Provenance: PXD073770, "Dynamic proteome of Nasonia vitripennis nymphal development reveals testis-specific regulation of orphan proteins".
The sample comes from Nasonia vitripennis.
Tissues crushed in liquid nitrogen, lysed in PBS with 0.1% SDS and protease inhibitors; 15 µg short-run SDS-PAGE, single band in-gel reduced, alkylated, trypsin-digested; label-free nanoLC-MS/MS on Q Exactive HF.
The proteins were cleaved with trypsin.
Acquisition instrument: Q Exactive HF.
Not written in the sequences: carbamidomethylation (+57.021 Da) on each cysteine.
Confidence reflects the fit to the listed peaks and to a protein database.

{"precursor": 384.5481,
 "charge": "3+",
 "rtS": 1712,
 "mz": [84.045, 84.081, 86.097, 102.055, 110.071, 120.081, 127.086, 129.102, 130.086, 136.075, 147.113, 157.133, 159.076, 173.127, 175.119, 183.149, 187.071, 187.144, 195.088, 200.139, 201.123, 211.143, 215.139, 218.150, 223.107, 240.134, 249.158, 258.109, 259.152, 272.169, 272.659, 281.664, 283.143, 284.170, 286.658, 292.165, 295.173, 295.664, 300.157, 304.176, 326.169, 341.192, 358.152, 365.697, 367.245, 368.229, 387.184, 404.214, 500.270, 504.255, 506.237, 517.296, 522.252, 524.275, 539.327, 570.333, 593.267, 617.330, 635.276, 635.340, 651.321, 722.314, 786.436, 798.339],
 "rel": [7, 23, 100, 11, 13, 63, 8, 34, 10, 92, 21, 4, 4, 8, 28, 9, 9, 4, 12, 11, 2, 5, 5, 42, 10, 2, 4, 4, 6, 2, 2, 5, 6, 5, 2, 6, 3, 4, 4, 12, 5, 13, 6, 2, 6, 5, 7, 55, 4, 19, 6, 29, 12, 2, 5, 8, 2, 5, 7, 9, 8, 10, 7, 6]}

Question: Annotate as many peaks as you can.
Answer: 84.045 = imm. E-H2O | 84.081 = imm. K-NH3 | 86.097 = imm. L/I | 102.055 = imm. E | 129.102 = y1-H2O | 130.086 = y1-NH3 | 136.075 = imm. Y | 147.113 = y1 | 159.076 = GE-CO internal | 187.071 = GE internal | 187.144 = TL-CO internal | 200.139 = y2-H2O | 201.123 = y2-NH3 | 215.139 = TL internal | 218.150 = y2 | 258.109 = GEA internal | 259.152 = y5²⁺ | 292.165 = b2 | 300.157 = LGE internal | 387.184 = y4-NH3 | 404.214 = y4 | 500.270 = y5-NH3 | 517.296 = y5 | 522.252 = b4 | 617.330 = b5-H2O | 635.340 = b5

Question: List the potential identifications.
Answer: YKETLLGEAK (prob. 99%)

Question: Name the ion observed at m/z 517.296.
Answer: The ion at m/z 517.296 is y5, corresponding to the last 5 residues (LGEAK), charge 1+.

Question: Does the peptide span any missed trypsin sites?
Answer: 1 missed: after K2.

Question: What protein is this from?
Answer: Rho GDP-dissociation inhibitor 3 (A0A7M7QLM3), residues 46 to 55; number of other genes with the same peptide: 1.

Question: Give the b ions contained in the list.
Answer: b2, b4 and b5.